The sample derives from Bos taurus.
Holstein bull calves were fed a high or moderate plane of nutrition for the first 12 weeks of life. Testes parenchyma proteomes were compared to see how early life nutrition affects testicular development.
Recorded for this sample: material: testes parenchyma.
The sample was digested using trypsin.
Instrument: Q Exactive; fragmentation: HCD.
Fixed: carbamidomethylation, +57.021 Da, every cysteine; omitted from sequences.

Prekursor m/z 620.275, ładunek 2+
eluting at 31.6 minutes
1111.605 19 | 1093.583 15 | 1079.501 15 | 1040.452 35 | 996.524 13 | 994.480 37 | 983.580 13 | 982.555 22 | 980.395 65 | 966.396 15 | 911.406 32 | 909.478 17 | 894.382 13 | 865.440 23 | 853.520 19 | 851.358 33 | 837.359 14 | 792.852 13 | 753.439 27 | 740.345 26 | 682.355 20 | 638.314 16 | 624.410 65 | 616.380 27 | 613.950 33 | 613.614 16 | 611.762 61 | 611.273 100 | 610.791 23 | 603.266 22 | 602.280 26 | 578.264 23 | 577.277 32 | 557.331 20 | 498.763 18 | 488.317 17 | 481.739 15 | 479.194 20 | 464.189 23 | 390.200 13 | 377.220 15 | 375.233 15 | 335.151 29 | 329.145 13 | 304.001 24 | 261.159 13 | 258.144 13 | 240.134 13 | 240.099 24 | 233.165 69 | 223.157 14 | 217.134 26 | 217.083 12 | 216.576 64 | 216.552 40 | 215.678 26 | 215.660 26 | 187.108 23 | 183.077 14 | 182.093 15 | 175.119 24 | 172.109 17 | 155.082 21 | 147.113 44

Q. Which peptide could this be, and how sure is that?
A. QAEGNYLECR (confidence 99%)

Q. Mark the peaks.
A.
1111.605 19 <?> | 1093.583 15 <?> | 1079.501 15 <?> | 1040.452 35 <y8+> | 996.524 13 <?> | 994.480 37 <?> | 983.580 13 <?> | 982.555 22 <?> | 980.395 65 <?> | 966.396 15 <?> | 911.406 32 <y7+> | 909.478 17 <?> | 894.382 13 <y7-NH3+> | 865.440 23 <?> | 853.520 19 <?> | 851.358 33 <?> | 837.359 14 <y6-NH3+> | 792.852 13 <?> | 753.439 27 <?> | 740.345 26 <y5+> | 682.355 20 <?> | 638.314 16 <?> | 624.410 65 <?> | 616.380 27 <?> | 613.950 33 <?> | 613.614 16 <?> | 611.762 61 <precursor-NH3++> | 611.273 100 <precursor-H2O++> | 610.791 23 <?> | 603.266 22 <?> | 602.280 26 <?> | 578.264 23 <?> | 577.277 32 <y4+> | 557.331 20 <?> | 498.763 18 <?> | 488.317 17 <?> | 481.739 15 <?> | 479.194 20 <?> | 464.189 23 <y3+> | 390.200 13 <?> | 377.220 15 <?> | 375.233 15 <?> | 335.151 29 <y2+> | 329.145 13 <b3+> | 304.001 24 <?> | 261.159 13 <?> | 258.144 13 <?> | 240.134 13 <?> | 240.099 24 <?> | 233.165 69 <?> | 223.157 14 <?> | 217.134 26 <?> | 217.083 12 <?> | 216.576 64 <?> | 216.552 40 <?> | 215.678 26 <?> | 215.660 26 <?> | 187.108 23 <?> | 183.077 14 <b2-NH3+> | 182.093 15 <b2-H2O+> | 175.119 24 <y1+> | 172.109 17 <a2+> | 155.082 21 <?> | 147.113 44 <?>

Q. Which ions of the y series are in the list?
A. y1, y2, y3, y4, y5, y7 and y8.

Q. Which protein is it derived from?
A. SH3 domain containing 19 (SH3D19, A0AAA9S1V3), residues 718 to 727.

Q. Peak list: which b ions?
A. b3.

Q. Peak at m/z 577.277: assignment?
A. m/z 577.277 is assigned as y4+, that is, the last 4 residues (LECR), charge 1+.